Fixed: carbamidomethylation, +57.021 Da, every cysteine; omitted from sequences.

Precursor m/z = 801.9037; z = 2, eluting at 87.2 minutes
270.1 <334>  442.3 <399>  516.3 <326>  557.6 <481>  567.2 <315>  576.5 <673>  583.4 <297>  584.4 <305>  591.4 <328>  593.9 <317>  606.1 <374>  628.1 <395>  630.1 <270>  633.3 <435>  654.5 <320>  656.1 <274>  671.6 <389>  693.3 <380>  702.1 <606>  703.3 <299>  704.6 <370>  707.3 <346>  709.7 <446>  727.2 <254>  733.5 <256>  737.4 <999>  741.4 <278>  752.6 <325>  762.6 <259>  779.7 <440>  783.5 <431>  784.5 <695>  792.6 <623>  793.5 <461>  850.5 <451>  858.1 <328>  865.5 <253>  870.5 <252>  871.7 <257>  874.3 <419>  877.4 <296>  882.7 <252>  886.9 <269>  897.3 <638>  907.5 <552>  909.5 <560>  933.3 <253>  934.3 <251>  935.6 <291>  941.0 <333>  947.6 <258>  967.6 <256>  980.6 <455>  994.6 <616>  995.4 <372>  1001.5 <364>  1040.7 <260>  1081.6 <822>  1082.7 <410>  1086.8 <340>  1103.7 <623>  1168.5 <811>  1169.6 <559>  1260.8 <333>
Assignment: ISSFSSSGIGFGESLK
Estimated confidence: good, 90%
Lower-ranked matches: none close
Elemental formula: C71H111N17O25
Monoisotopic mass: 1601.7937 Da
Precursor error: -0.5 ppm
Share of listed intensity explained: 25%
Cleavages seen: 7 of 15
From protein: Nuclear pore complex protein Nup153 (NUP153, P49790)
Protein positions: 642-657
Protein's organism: Homo sapiens
Specificity: one end was not made by the enzyme
Residues whose order the peaks leave open: I1-S2, S3-F4, G10-K16
Ion assignments: 737.4 (y7+), 850.5 (y8+), 907.5 (y9+), 994.6 (y10+), 1081.6 (y11+), 1168.5 (y12+), 702.1 (y14++), 792.6 (precursor-H2O++), 1082.7 (y11+ iso1), 1169.6 (y12+ iso1)

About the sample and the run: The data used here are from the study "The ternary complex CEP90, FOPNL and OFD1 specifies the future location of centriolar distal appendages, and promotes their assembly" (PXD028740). Organism: Homo sapiens. Experimental condition: strain: HEK293 Flp-In T-REx; material: centrosome-nucleus complexes; extract: streptavidin pull-down (BioID). The digest was prepared with trypsin. Note that the data were acquired on Orbitrap Fusion with CID fragmentation. Fragments were measured at unit resolution, so match them within 0.5 m/z.